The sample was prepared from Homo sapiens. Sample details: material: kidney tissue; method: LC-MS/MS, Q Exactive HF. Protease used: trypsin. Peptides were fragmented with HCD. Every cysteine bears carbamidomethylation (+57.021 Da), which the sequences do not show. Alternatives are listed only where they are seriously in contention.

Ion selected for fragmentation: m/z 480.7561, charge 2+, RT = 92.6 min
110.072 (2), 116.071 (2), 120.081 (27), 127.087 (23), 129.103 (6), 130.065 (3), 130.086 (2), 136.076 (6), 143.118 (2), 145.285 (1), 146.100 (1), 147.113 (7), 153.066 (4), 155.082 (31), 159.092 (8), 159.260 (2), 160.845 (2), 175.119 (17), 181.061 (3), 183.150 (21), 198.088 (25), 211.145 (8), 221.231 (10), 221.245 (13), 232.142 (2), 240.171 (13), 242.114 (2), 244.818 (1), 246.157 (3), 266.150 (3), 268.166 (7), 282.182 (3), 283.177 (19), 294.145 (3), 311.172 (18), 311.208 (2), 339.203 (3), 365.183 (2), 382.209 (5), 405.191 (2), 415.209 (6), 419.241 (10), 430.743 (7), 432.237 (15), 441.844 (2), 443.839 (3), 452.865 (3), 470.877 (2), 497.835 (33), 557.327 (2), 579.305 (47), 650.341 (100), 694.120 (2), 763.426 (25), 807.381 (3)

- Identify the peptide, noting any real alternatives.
  [Carbamyl]-GPIAFWAR (prob. 0.99)

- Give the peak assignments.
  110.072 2 unassigned
116.071 2 unassigned
120.081 27 immonium F
127.087 23 unassigned
129.103 6 unassigned
130.065 3 unassigned
130.086 2 unassigned
136.076 6 unassigned
143.118 2 unassigned
145.285 1 unassigned
146.100 1 unassigned
147.113 7 unassigned
153.066 4 unassigned
155.082 31 unassigned
159.092 8 immonium W
159.260 2 unassigned
160.845 2 unassigned
175.119 17 y(1)
181.061 3 unassigned
183.150 21 int PI-CO
198.088 25 b(2)
211.145 8 int PI
221.231 10 unassigned
221.245 13 unassigned
232.142 2 unassigned
240.171 13 unassigned
242.114 2 unassigned
244.818 1 unassigned
246.157 3 y(2)
266.150 3 unassigned
268.166 7 unassigned
282.182 3 int PIA
283.177 19 a(3)
294.145 3 unassigned
311.172 18 b(3)
311.208 2 unassigned
339.203 3 unassigned
365.183 2 unassigned
382.209 5 b(4)
405.191 2 int AFW
415.209 6 y(3)-NH3
419.241 10 unassigned
430.743 7 y(7)²⁺
432.237 15 y(3)
441.844 2 unassigned
443.839 3 unassigned
452.865 3 unassigned
470.877 2 unassigned
497.835 33 unassigned
557.327 2 unassigned
579.305 47 y(4)
650.341 100 y(5)
694.120 2 unassigned
763.426 25 y(6)
807.381 3 unassigned

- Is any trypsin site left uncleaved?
  Missed sites: 0.

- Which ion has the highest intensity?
  The signal at m/z 650.341 is annotated y(5): the last 5 residues (AFWAR), charge 1+.